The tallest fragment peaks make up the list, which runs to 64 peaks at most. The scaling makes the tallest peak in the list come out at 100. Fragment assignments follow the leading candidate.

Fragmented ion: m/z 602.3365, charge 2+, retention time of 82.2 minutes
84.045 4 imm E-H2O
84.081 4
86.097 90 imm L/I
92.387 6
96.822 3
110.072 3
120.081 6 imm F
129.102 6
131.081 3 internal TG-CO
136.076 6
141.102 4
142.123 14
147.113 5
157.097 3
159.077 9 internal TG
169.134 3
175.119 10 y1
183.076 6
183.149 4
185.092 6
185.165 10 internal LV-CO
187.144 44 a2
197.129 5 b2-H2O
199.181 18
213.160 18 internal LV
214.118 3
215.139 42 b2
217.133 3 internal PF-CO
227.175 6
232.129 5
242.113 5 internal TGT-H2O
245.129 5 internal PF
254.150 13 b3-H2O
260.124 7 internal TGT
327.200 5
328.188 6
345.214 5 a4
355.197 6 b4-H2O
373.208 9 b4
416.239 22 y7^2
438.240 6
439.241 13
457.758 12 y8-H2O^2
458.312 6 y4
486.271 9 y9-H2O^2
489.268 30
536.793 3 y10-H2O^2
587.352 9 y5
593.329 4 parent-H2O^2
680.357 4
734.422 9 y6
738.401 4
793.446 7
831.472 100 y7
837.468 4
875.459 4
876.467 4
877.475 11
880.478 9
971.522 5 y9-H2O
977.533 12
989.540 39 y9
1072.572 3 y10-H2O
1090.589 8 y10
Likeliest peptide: ITGTPFEALVR
ID confidence: 0.90
Chemical formula: C55H90N14O16 | Theoretical neutral mass: 1202.6659 Da | Cleavages seen: 7 of 10 | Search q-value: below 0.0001 | Protein: Dihydroorotate dehydrogenase (quinone) (pyrD, P0A7E2) | Taxon: Escherichia coli | Order not fixed by the main ion series: G3-T4, A8-V10
Likely also present: LLPSLYQLEK, charge 2, m/z 602.35; its peaks: 147.113 -> y1, 227.175 -> b2, 680.357 -> y5, 793.446 -> y6, 880.478 -> y7, 977.533 -> y8

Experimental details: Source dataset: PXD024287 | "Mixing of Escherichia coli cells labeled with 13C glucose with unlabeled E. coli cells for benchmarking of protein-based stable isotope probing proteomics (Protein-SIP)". Sampled organism(s): Escherichia coli. Sample conditions: strain: K-12; material: cell pellet; medium: M9 minimal medium with glucose. The sample was digested using trypsin. The measurements used Q Exactive Plus as the mass spectrometer and HCD for fragmentation.